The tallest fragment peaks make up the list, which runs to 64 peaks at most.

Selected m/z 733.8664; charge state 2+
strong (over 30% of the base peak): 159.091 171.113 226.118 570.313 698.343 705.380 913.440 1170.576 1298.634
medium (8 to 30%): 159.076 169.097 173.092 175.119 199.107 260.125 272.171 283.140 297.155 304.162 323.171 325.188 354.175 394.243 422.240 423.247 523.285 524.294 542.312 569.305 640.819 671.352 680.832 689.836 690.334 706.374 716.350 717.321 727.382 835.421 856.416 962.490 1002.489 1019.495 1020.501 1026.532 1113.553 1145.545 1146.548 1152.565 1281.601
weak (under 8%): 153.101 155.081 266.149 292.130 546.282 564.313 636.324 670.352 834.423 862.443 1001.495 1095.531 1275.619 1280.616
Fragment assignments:
* 175.119 = y1
* 304.162 = y2
* 564.313 = y4
* 727.382 = y5
* 856.416 = y6
* 913.440 = y7
* 1026.532 = y8
* 1113.553 = y9
* 1170.576 = y10
* 1298.634 = y11
* 698.343 = y12++
* 169.097 = b2
* 297.155 = b3
* 354.175 = b4
* 1095.531 = y9-H2O
* 1152.565 = y10-H2O
* 1280.616 = y11-H2O
* 1281.601 = y11-NH3
* 640.819 = y11-H2O++
* 689.836 = y12-NH3++
* 1145.545 = b11-H2O
* 1146.548 = b11-NH3
* 171.113 = int. LG
* 226.118 = int. PQ
* 283.140 = int. PQG
* 690.334 = y12-NH3++ 13C
Potential peptides: {"APQGSLGEYLFER": "99%"}
Modifications: none
Elemental formula: C66H99N17O21
Precursor mass error: -1.3 ppm
Explained intensity: 53%
Precursor neutral mass: 1465.718 Da

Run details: The sample comes from Mus musculus. Digestion of the proteins employed trypsin. Setup: Orbitrap Exploris 480, HCD.